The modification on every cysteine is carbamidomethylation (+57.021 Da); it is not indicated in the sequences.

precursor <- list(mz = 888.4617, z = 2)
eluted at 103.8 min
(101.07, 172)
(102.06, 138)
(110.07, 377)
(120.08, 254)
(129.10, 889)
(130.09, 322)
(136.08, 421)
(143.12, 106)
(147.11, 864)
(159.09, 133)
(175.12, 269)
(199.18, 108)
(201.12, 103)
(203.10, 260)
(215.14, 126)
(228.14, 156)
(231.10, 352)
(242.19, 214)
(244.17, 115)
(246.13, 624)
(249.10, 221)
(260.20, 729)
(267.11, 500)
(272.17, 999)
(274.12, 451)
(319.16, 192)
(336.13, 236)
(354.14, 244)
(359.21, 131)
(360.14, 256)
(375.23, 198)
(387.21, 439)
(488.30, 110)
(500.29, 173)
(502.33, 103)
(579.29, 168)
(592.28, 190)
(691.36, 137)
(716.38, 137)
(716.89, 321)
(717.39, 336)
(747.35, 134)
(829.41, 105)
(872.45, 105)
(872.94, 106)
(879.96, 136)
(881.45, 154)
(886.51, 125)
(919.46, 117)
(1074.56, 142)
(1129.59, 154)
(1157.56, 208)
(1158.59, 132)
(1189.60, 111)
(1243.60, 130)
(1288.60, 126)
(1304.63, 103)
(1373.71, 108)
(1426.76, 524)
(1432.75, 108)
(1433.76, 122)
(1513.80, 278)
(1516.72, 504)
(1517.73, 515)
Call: CIETSRPIAEMLDLK
Confidence: 90%
Modified residues: only the fixed ones | Elemental formula: C75H130N20O25S2 | Calculated mass: 1774.8957 Da | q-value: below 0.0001 | Protein: Transcription factor TFIIIC subunit (CAALFM_C701650WA, A0A1D8PQW6) | Order not fixed by the main ion series: C1-I2, E3-R6, P7-E10
Fragment ions:
(101.07, 172) [unknown]
(102.06, 138) [immonium E]
(110.07, 377) [unknown]
(120.08, 254) [unknown]
(129.10, 889) [y1-H2O]
(130.09, 322) [y1-NH3]
(136.08, 421) [unknown]
(143.12, 106) [unknown]
(147.11, 864) [y1]
(159.09, 133) [unknown]
(175.12, 269) [unknown]
(199.18, 108) [unknown]
(201.12, 103) [unknown]
(203.10, 260) [unknown]
(215.14, 126) [unknown]
(228.14, 156) [unknown]
(231.10, 352) [unknown]
(242.19, 214) [y2-H2O]
(244.17, 115) [unknown]
(246.13, 624) [a2]
(249.10, 221) [unknown]
(260.20, 729) [y2]
(267.11, 500) [unknown]
(272.17, 999) [unknown]
(274.12, 451) [b2]
(319.16, 192) [unknown]
(336.13, 236) [unknown]
(354.14, 244) [unknown]
(359.21, 131) [unknown]
(360.14, 256) [unknown]
(375.23, 198) [y3]
(387.21, 439) [unknown]
(488.30, 110) [y4]
(500.29, 173) [unknown]
(502.33, 103) [unknown]
(579.29, 168) [b10²⁺]
(592.28, 190) [unknown]
(691.36, 137) [unknown]
(716.38, 137) [unknown]
(716.89, 321) [unknown]
(717.39, 336) [unknown]
(747.35, 134) [b6]
(829.41, 105) [unknown]
(872.45, 105) [unknown]
(872.94, 106) [unknown]
(879.96, 136) [p-NH3²⁺]
(881.45, 154) [unknown]
(886.51, 125) [unknown]
(919.46, 117) [unknown]
(1074.56, 142) [unknown]
(1129.59, 154) [unknown]
(1157.56, 208) [b10]
(1158.59, 132) [unknown]
(1189.60, 111) [unknown]
(1243.60, 130) [unknown]
(1288.60, 126) [b11]
(1304.63, 103) [unknown]
(1373.71, 108) [unknown]
(1426.76, 524) [unknown]
(1432.75, 108) [unknown]
(1433.76, 122) [unknown]
(1513.80, 278) [unknown]
(1516.72, 504) [b13]
(1517.73, 515) [b13 iso1]
Likely also present: TEELNGNVDIVCIGDK, 2+, precursor 888.43. Ions: b2 231.10, y3 319.16, y5 592.28, y8 919.46, y11 1189.60

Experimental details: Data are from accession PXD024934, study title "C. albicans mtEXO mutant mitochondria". Species of origin: Candida albicans. Conditions of this sample: material: isolated mitochondria; extract: FASP trypsin digest. Proteins were digested with trypsin. The instrument was LTQ Orbitrap Elite, and the fragmentation method was HCD.